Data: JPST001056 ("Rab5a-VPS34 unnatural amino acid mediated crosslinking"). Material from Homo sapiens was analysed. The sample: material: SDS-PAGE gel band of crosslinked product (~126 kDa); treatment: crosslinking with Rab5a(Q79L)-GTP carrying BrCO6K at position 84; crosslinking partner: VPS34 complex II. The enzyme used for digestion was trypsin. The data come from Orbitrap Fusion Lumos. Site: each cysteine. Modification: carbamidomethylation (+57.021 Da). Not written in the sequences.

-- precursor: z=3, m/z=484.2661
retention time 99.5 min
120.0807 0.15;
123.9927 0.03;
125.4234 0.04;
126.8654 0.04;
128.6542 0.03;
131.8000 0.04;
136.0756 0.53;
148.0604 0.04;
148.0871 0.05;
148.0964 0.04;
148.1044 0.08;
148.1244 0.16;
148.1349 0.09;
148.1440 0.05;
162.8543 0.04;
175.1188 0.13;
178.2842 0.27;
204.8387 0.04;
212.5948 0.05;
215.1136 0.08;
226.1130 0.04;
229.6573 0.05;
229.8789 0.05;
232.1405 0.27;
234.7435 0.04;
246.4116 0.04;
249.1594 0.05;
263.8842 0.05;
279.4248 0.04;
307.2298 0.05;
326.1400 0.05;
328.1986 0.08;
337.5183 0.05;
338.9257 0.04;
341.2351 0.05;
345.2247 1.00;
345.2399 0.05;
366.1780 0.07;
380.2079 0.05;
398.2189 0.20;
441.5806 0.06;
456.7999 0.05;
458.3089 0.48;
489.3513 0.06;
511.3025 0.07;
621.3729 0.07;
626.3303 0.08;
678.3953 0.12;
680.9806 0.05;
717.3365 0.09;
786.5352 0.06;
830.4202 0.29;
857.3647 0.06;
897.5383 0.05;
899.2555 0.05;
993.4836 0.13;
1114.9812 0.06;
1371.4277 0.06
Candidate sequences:
- LFHIDFGYILGR	secure
Mods: none
Mass error: -0.3 ppm
Intensity explained: 62%
Cleavages seen: 9 of 11
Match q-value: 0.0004
Protein: Phosphatidylinositol 3-kinase catalytic subunit type 3 (PIK3C3, Q8NEB9)
Neutral mass: 1449.776 Da
Order not shown by the fragments: L1-H3
Fragment matches:
120.0807 0.15 immonium F;
123.9927 0.03 unknown;
125.4234 0.04 unknown;
126.8654 0.04 unknown;
128.6542 0.03 unknown;
131.8000 0.04 unknown;
136.0756 0.53 immonium Y;
148.0604 0.04 unknown;
148.0871 0.05 unknown;
148.0964 0.04 unknown;
148.1044 0.08 unknown;
148.1244 0.16 unknown;
148.1349 0.09 unknown;
148.1440 0.05 unknown;
162.8543 0.04 unknown;
175.1188 0.13 y1;
178.2842 0.27 unknown;
204.8387 0.04 unknown;
212.5948 0.05 unknown;
215.1136 0.08 y2-NH3;
226.1130 0.04 unknown;
229.6573 0.05 y4²⁺;
229.8789 0.05 unknown;
232.1405 0.27 y2;
234.7435 0.04 unknown;
246.4116 0.04 unknown;
249.1594 0.05 unknown;
263.8842 0.05 unknown;
279.4248 0.04 unknown;
307.2298 0.05 unknown;
326.1400 0.05 unknown;
328.1986 0.08 y3-NH3;
337.5183 0.05 unknown;
338.9257 0.04 unknown;
341.2351 0.05 unknown;
345.2247 1.00 y3;
345.2399 0.05 unknown;
366.1780 0.07 int(HID);
380.2079 0.05 b3-H2O;
398.2189 0.20 b3;
441.5806 0.06 unknown;
456.7999 0.05 unknown;
458.3089 0.48 y4;
489.3513 0.06 unknown;
511.3025 0.07 b4;
621.3729 0.07 y5;
626.3303 0.08 b5;
678.3953 0.12 y6;
680.9806 0.05 unknown;
717.3365 0.09 unknown;
786.5352 0.06 unknown;
830.4202 0.29 b7;
857.3647 0.06 unknown;
897.5383 0.05 unknown;
899.2555 0.05 unknown;
993.4836 0.13 b8;
1114.9812 0.06 unknown;
1371.4277 0.06 unknown